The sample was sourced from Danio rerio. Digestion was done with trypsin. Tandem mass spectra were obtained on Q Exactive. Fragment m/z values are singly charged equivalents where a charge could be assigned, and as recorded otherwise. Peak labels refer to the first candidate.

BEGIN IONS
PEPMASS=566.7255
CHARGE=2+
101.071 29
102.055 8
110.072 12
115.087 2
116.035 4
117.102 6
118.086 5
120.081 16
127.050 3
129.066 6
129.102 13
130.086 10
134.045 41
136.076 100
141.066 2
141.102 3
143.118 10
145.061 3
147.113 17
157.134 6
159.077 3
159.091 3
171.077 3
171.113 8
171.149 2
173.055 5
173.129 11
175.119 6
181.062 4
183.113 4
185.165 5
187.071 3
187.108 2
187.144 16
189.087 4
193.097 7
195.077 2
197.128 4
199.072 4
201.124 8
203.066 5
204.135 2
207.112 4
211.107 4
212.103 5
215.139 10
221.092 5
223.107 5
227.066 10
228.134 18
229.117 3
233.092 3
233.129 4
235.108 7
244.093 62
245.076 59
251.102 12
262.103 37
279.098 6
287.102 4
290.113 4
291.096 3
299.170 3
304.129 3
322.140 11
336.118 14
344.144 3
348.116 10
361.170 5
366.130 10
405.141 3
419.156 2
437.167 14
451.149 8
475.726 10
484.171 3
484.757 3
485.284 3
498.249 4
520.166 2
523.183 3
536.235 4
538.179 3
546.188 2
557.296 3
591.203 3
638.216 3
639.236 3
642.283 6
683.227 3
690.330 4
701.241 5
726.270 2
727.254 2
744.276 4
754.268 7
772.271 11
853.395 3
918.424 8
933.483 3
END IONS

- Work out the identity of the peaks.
  y1 +D 134.045; y2 +Q 262.103; y3 +V 361.170; b2 +DG 173.055; b3 +Y 336.118; b4 +D 451.149; b5 +S 538.179; b6 +Y 701.241; b7 +A 772.271; y1-H2O 116.035; y2-H2O 244.093; y2-NH3 245.076; y3-NH3 344.144; b5-H2O 520.166; b6-H2O 683.227; b7-H2O 754.268; a2 145.061; AV-CO internal 143.118; AV internal 171.113; GY-CO internal 193.097; DS internal 203.066; YA-CO internal 207.112; GY internal 221.092; SY-CO internal 223.107; VQ internal 228.134; SY-H2O internal 233.092; YA internal 235.108; SY internal 251.102; YD internal 279.098; AVQ internal 299.170; SYA-H2O internal 304.129; SYA internal 322.140; YDS-H2O internal 348.116; YDS internal 366.130; DSYA internal 437.167; imm(Q) 101.071; imm(Y) 136.076

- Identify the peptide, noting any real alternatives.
  DGYDSYAVQD (confidence 0.99)

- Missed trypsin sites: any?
  No, none.